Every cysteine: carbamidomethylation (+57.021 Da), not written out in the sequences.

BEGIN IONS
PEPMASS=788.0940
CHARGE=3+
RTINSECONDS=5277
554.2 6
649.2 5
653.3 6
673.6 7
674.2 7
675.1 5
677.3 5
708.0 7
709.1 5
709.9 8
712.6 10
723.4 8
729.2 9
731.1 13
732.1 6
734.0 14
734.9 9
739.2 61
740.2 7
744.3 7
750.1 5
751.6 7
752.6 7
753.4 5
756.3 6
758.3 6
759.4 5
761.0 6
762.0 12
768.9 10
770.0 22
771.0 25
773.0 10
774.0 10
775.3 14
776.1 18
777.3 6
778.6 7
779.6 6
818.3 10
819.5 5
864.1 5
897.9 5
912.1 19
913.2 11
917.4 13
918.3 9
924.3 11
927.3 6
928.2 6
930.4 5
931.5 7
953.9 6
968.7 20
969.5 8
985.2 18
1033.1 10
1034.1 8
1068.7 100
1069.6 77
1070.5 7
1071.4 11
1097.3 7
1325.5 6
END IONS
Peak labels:
- y12^2, 677.3
- b13^2, 723.4
- y13^2, 734.0
- b14^2, 773.0
- y7, 818.3
- y7 13C, 819.5
- y16^2, 912.1
- y8, 917.4
- y8 13C, 918.3
- y17^2, 968.7
- y18^2, 1033.1
- y19^2, 1068.7
Proposed peptides:
1. LIAELNEILAHEVVDEAGLWK - 0.99
Modifications: none
Elemental formula: C108H172N26O33
Calculated monoisotopic mass: 2361.2580 Da
Precursor mass error: +0.9 ppm
Intensity explained: 29%
Residues the ladder does not order: N6-I8, A10-V13, D15-K21

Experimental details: Proteins were subjected to digestion with trypsin. The data were collected using CID fragmentation. MS2 resolution: low (0.5 m/z tolerance).